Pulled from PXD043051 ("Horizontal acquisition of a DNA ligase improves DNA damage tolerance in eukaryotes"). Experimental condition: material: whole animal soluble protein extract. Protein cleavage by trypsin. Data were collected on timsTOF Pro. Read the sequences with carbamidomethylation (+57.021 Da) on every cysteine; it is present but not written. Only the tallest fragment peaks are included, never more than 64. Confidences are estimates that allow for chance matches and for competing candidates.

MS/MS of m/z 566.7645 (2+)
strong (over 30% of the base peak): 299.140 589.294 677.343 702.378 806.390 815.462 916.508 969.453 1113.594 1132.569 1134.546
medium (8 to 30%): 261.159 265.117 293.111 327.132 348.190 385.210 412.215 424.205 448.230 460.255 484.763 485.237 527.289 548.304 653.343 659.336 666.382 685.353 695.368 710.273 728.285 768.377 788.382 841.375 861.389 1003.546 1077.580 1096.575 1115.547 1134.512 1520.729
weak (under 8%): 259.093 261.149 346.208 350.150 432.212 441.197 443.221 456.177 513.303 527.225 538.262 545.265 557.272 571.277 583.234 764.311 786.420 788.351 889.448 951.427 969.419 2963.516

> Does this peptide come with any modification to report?
None to report.

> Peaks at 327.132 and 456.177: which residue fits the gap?
gap=129.045; residue=glutamate (E); residue mass=129.043

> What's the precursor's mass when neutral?
The m/z less the proton mass (1.00728), all multiplied by 2, is 1131.514 Da.

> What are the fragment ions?
261.159 [y(2)], 348.190 [y(3)], 548.304 [y(5)], 677.343 [y(6)], 806.390 [y(7)], 969.453 [y(8)], 485.237 [y(8)++], 327.132 [b(2)], 456.177 [b(3)], 432.212 [y(4)-NH3], 659.336 [y(6)-H2O], 788.382 [y(7)-H2O], 951.427 [y(8)-H2O], 299.140 [a(2)]

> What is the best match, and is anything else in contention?
YYEEVTSNK 0.99